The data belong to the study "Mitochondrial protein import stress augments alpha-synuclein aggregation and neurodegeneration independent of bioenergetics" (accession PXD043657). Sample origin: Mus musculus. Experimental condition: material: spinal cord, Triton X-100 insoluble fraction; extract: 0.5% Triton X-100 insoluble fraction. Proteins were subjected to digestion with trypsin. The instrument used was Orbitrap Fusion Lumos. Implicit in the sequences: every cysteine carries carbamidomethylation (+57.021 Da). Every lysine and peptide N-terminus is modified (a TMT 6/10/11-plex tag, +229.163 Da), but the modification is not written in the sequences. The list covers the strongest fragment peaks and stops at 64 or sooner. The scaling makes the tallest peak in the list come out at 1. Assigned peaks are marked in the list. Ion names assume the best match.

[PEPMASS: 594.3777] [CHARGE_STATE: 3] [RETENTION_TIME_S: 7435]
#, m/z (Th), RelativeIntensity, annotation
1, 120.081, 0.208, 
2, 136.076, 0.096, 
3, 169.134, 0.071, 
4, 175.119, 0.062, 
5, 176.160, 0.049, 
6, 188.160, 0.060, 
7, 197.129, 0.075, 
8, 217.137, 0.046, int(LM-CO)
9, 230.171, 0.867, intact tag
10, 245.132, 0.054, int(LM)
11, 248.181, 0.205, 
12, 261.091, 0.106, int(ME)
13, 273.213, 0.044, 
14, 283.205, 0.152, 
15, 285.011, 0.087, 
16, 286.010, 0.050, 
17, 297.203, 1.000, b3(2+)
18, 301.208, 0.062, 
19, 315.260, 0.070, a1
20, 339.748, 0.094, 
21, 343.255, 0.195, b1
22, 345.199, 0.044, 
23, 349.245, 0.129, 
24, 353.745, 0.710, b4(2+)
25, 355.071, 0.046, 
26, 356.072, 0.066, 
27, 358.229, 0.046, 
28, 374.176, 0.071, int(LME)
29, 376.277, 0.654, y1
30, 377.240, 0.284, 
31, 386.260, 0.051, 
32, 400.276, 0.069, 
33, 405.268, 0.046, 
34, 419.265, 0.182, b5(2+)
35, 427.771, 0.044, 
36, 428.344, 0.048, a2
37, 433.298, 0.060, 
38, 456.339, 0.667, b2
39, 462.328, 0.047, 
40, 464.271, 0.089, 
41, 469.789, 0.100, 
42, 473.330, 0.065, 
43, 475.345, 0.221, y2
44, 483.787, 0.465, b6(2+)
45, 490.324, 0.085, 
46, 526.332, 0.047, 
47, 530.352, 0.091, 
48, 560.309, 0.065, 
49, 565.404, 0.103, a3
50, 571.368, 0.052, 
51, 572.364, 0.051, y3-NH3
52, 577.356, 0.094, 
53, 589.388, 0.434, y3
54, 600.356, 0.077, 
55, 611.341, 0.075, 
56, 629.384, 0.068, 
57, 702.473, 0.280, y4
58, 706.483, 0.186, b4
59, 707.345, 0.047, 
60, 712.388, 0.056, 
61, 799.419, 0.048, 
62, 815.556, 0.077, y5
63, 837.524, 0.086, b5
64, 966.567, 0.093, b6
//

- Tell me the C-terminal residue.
  Residue: lysine (K).

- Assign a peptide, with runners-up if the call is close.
  LLHLMEILNVK [99%]